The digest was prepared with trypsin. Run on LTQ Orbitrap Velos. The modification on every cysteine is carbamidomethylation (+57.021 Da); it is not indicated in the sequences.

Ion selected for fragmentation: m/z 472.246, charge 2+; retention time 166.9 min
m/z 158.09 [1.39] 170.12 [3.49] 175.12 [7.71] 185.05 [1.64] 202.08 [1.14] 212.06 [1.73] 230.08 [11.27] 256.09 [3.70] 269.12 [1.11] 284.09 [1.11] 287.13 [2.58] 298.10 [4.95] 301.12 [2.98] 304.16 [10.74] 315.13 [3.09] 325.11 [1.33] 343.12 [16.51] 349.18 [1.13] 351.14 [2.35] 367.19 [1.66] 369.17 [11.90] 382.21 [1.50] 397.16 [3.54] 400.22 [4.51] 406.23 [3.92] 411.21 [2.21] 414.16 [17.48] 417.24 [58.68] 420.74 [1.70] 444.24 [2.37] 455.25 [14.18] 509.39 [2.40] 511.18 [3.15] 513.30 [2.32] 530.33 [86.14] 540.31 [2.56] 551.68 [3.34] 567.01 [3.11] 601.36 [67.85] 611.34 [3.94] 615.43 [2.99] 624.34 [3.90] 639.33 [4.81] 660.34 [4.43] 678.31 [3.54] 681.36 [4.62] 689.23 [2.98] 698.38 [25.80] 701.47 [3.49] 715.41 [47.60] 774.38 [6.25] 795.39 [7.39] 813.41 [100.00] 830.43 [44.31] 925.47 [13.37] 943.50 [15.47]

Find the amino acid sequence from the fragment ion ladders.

The neutral mass is 942.477 Da for the 2+ precursor at m/z 472.246.

The y ladder begins at 19.018 (water plus a proton) and is read from the C-terminus:
y1 175.12: +156.10 = R
y2 304.16: +129.04 = E
y3 417.24: +113.08 = L/I
y4 530.33: +113.09 = L/I
y5 601.36: +71.03 = A
y6 715.41: +114.05 = N
y7 830.43: +115.02 = D
From the last y ion to the intact peptide (MH+): 113.05 = A with the terminal +42.01

b ladder, starting at 1.007 for a proton, read from the N-terminus:
b ion 343.12: +342.11 = a gap of unknown composition
b ion 414.16: +71.04 = A

The peptide that matches is [Acetyl]-ADNALLER, with a calculated mass of 942.477 Da. The steps do not tell L from I, so the letters chosen there are not shown by the ladders.

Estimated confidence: 0.99
What each peak is:
158.09 → y1-NH3
175.12 → y1
202.08 → DN-CO internal
230.08 → DN internal
287.13 → y2-NH3
301.12 → DNA internal
304.16 → y2
315.13 → a3
325.11 → b3-H2O
343.12 → b3
400.22 → y3-NH3
414.16 → b4
417.24 → y3
513.30 → y4-NH3
530.33 → y4
601.36 → y5
698.38 → y6-NH3
715.41 → y6
813.41 → y7-NH3
830.43 → y7